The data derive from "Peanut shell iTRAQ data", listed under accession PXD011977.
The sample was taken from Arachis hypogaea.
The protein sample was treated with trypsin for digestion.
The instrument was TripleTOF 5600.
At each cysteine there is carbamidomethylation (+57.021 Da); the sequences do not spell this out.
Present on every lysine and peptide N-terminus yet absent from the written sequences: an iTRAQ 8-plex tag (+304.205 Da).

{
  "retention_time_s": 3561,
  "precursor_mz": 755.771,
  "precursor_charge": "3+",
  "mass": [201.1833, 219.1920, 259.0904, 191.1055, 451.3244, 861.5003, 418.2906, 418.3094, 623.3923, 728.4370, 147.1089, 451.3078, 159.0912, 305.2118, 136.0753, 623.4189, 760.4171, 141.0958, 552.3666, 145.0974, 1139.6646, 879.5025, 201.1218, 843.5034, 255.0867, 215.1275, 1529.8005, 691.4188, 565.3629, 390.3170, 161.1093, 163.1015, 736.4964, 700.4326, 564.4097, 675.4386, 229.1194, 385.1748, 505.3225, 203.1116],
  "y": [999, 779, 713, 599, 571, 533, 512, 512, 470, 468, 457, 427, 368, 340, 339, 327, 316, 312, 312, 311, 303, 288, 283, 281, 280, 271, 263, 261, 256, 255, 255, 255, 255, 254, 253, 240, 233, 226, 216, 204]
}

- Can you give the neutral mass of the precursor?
  The expression (m/z − 1.00728) × 3 evaluates to 2264.291 Da.

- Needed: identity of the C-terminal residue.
  Lysine, i.e. K.

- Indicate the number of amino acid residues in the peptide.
  14 residues long.

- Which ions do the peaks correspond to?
  * 451.3244 = y1
* 552.3666 = y2
* 623.3923 = y3
* 736.4964 = y4
* 418.2906 = b1
* 505.3225 = b2
* 691.4188 = b3
* 879.5025 = b5
* 1529.8005 = b10
* 760.4171 = b4-H2O
* 159.0912 = Imm-W
* 305.2118 = whole tag

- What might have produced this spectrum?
  #1 LSWSTLFENFLATK	99%

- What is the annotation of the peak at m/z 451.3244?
  The signal at m/z 451.3244 is annotated y1: the last residue (K), charge 1+.

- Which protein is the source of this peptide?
  2-oxoglutarate dehydrogenase, mitochondrial (Ahy_B09g099598, A0A444XV77), residues 247 to 260; number of other genes with the same peptide: 1.

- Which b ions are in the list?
  b1, b2, b3, b5 and b10.

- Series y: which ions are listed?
  y1, y2, y3 and y4.